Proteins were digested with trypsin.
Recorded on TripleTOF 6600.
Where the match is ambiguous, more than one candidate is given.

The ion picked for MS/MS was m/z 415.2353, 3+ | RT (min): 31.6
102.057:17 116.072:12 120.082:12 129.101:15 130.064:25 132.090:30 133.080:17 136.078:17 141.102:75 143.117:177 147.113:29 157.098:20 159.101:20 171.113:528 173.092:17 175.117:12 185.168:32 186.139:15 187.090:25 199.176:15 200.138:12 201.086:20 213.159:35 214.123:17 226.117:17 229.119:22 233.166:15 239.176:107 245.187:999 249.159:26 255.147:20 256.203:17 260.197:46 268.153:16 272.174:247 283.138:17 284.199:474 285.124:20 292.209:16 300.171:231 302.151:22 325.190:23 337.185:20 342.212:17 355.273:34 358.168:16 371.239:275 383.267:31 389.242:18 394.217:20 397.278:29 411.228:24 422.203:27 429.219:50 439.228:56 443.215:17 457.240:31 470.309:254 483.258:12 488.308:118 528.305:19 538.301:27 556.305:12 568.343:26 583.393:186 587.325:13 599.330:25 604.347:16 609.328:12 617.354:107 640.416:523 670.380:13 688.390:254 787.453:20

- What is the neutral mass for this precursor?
  It comes to 1242.684 Da, via (m/z − 1.00728) × 3.

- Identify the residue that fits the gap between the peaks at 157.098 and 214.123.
  The difference is 57.025, which corresponds to glycine (G), residue mass 57.021.

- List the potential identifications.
  VGGVGSVAEVELK (confident)

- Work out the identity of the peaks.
  129.101: a2+, 147.113: y1+, 157.098: b2+, 214.123: b3+, 260.197: y2+, 300.171: y5-H2O++, 389.242: y3+, 439.228: b6-H2O+, 457.240: b6+, 488.308: y4+, 538.301: b7-H2O+, 556.305: b7+, 599.330: y5-H2O+, 609.328: b8-H2O+, 617.354: y5+, 670.380: y6-H2O+, 688.390: y6+, 787.453: y7+

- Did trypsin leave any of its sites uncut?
  No, none.

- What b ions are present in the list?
  b2, b3, b6 and b7.